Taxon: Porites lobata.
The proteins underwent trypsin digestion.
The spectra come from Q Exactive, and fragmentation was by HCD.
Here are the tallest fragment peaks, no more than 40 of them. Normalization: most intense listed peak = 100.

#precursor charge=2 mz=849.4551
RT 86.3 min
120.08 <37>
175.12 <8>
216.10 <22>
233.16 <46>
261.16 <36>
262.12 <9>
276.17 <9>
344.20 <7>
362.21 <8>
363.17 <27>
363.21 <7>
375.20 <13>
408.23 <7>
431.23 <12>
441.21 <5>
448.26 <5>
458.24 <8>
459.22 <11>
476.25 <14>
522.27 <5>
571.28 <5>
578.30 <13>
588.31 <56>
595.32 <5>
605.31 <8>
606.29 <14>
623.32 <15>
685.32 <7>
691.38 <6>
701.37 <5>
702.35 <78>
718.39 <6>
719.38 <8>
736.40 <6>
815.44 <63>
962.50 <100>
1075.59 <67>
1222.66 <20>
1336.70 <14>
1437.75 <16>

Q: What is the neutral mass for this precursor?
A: It comes to 1696.896 Da, via (m/z − 1.00728) × 2.

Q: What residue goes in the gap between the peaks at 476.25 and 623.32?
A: Difference 147.07, in line with phenylalanine (F) (residue mass 147.07).

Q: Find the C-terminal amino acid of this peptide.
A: Arginine (R)

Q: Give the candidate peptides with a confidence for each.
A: FLTNFLFINPTNTR, very strong, 99%

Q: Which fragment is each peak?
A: 120.08 (imm(F)), 175.12 (y1), 216.10 (internal TN), 233.16 (a2), 261.16 (b2), 262.12 (internal NF), 276.17 (y2), 344.20 (b3-H2O), 362.21 (b3), 363.17 (internal TNF), 375.20 (internal NFL), 408.23 (internal FLF), 448.26 (a4), 458.24 (b4-H2O), 459.22 (b4-NH3), 476.25 (b4), 522.27 (internal NFLF), 571.28 (y5-NH3), 588.31 (y5), 595.32 (a5), 605.31 (b5-H2O), 606.29 (b5-NH3), 623.32 (b5), 685.32 (y6-NH3), 702.35 (y6), 718.39 (b6-H2O), 719.38 (y12++), 736.40 (b6), 815.44 (y7), 962.50 (y8), 1075.59 (y9), 1222.66 (y10), 1336.70 (y11), 1437.75 (y12)

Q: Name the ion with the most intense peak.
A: m/z 962.50, ion y8, the last 8 residues (FINPTNTR), charge 1+.

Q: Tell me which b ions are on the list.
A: b2, b3, b4, b5 and b6.

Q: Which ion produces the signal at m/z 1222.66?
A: The signal at m/z 1222.66 corresponds to y10, namely the last 10 residues (FLFINPTNTR), charge 1+.

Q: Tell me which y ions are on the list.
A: y1, y2, y5, y6, y7, y8, y9, y10, y11 and y12.